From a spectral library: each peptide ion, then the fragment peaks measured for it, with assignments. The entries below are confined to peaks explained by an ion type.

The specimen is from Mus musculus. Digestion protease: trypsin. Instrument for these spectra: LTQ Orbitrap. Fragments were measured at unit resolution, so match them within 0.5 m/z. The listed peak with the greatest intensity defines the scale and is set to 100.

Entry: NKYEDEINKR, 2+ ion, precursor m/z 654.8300
225.15	10	b(2)-H2O
243.08	16	b(2)
389.21	11	b(3)-NH3
406.20	25	b(3)
417.30	9	y(3)
517.19	10	b(4)-H2O
530.29	17	y(4)
535.35	7	b(4)
598.10	23	y(9) 2+
642.46	9	y(5)-NH3
646.07	9	parent-H2O 2+
646.73	55	parent-NH3 2+
659.50	8	y(5)
774.46	37	y(6)
775.49	7	y(6) isotope
885.56	5	y(7)-H2O
903.46	56	y(7)
904.49	23	y(7) isotope
1066.57	100	y(8)
1067.55	52	y(8) isotope
Probability correct: 0.90